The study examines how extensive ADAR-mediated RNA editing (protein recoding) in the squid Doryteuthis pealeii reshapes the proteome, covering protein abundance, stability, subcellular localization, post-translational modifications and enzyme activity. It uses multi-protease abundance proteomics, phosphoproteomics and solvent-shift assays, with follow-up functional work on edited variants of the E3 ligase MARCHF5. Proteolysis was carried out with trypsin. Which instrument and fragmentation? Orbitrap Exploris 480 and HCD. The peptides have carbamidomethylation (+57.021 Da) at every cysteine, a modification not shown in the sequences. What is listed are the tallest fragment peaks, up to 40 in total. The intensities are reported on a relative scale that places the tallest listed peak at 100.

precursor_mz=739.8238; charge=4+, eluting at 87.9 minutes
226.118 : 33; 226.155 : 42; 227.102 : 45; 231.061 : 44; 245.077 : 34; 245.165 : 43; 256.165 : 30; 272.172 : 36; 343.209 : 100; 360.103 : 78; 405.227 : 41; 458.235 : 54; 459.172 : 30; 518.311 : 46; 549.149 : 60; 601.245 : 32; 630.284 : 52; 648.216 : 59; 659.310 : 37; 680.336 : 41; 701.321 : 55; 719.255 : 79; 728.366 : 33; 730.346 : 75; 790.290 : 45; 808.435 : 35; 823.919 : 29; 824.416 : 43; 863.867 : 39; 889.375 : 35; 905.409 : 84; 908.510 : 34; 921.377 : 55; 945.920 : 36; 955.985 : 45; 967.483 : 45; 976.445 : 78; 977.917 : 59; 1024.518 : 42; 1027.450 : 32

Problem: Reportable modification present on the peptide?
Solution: Yes - acetylation on the N-terminus, oxidation on M1 and oxidation on M16.

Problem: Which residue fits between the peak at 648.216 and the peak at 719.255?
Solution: The two peaks differ by 71.039; this matches alanine (A), residue mass 71.037.

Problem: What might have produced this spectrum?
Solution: [+42.0106]-M[+15.9949]DDEVAALVIDNGSGM[+15.9949]CKAGFAGDDAPR
Confidence in the match: 99%

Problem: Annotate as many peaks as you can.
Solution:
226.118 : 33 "unassigned"; 226.155 : 42 "unassigned"; 227.102 : 45 "unassigned"; 231.061 : 44 "internal-DD"; 245.077 : 34 "internal-DE"; 245.165 : 43 "unassigned"; 256.165 : 30 "internal-AAL"; 272.172 : 36 "y2"; 343.209 : 100 "y3"; 360.103 : 78 "internal-DDE"; 405.227 : 41 "unassigned"; 458.235 : 54 "y4"; 459.172 : 30 "internal-DDEV"; 518.311 : 46 "unassigned"; 549.149 : 60 "b4"; 601.245 : 32 "unassigned"; 630.284 : 52 "y6"; 648.216 : 59 "b5"; 659.310 : 37 "unassigned"; 680.336 : 41 "unassigned"; 701.321 : 55 "y7"; 719.255 : 79 "b6"; 728.366 : 33 "unassigned"; 730.346 : 75 "unassigned"; 790.290 : 45 "b7"; 808.435 : 35 "unassigned"; 823.919 : 29 "unassigned"; 824.416 : 43 "unassigned"; 863.867 : 39 "y17++"; 889.375 : 35 "y18-CH4SO++"; 905.409 : 84 "y9"; 908.510 : 34 "unassigned"; 921.377 : 55 "y18++"; 945.920 : 36 "y19-CH4SO++"; 955.985 : 45 "unassigned"; 967.483 : 45 "unassigned"; 976.445 : 78 "y10"; 977.917 : 59 "y19++"; 1024.518 : 42 "unassigned"; 1027.450 : 32 "y20++"

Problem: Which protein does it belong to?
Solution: Beta actin (A4D0I0, Doryteuthis pealeii), residues 1 to 28.

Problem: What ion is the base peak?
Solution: The m/z 343.209 peak is y3, meaning the last 3 residues (APR), charge 1+.